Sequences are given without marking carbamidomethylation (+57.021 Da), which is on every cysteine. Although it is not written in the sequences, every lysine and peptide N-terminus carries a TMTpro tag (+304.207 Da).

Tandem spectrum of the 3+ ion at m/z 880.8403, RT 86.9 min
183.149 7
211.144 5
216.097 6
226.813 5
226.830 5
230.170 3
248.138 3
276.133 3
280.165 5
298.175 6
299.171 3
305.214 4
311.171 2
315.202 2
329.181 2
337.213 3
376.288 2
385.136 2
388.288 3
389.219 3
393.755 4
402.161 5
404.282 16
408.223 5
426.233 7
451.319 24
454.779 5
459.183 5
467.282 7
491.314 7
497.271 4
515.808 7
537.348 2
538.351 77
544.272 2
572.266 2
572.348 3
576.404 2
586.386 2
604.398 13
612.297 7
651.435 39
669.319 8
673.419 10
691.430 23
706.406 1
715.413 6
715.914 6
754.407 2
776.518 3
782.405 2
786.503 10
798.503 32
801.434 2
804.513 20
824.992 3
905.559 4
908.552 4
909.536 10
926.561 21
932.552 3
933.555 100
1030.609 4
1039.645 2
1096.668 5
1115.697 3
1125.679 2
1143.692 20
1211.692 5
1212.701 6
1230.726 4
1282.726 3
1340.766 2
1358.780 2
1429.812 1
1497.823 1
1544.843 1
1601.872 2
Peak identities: 183.149 int. PI-CO; 211.144 int. PI; 216.097 int. SQ; 248.138 int. QF-CO; 276.133 int. QF; 280.165 int. PIS-H2O; 298.175 int. PIS; 299.171 int. GIQ; 305.214 tag ion; 311.171 int. ISQ-H2O; 329.181 int. ISQ; 376.288 a1; 389.219 int. IQF; 402.161 int. SQAD; 404.282 b1; 426.233 int. PISQ; 451.319 y1; 454.779 y5-H2O^2; 491.314 b2; 497.271 int. PISQA; 538.351 y2; 576.404 a3; 586.386 b3-H2O; 604.398 b3; 612.297 int. PISQAD; 651.435 y3; 673.419 b4-H2O; 691.430 b4; 776.518 a5; 786.503 b5-H2O; 798.503 y4; 804.513 b5; 905.559 a6; 908.552 y5-H2O; 909.536 y5-NH3; 926.561 y5; 933.555 b6; 1030.609 b7; 1039.645 y6; 1096.668 y7; 1115.697 a8; 1125.679 b8-H2O; 1143.692 b8; 1211.692 y8; 1212.701 y8 isotope; 1230.726 b9; 1282.726 y9; 1340.766 b10-H2O; 1358.780 b10; 1429.812 b11; 1497.823 y11; 1544.843 b12; 1601.872 b13
Candidate: VSLSIEPISQADGIQFISK
Estimated probability: 0.99
PTMs: only the fixed ones | Elemental formula: C107[13C]14H200N24[15N]4O36 | Theoretical neutral mass: 2639.5031 Da | Mass error: -1.5 ppm | Matched intensity: 86% | From protein: Elongation factor G 1 (fusA1, Q6MJ13) | Position in protein: 515-533 | Measured neutral mass: 2639.499 Da | Order not fixed by the main ion series: none

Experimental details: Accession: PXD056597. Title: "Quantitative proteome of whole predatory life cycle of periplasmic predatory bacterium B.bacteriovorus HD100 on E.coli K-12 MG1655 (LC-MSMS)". Sample from Bdellovibrio bacteriovorus HD100. Sample conditions: strain: HD100 and K-12 MG1655; material: cell pellet; genotype: wild type; medium: Ca/HEPES buffer. Digestion of the proteins employed trypsin. Recorded on Orbitrap Fusion Lumos.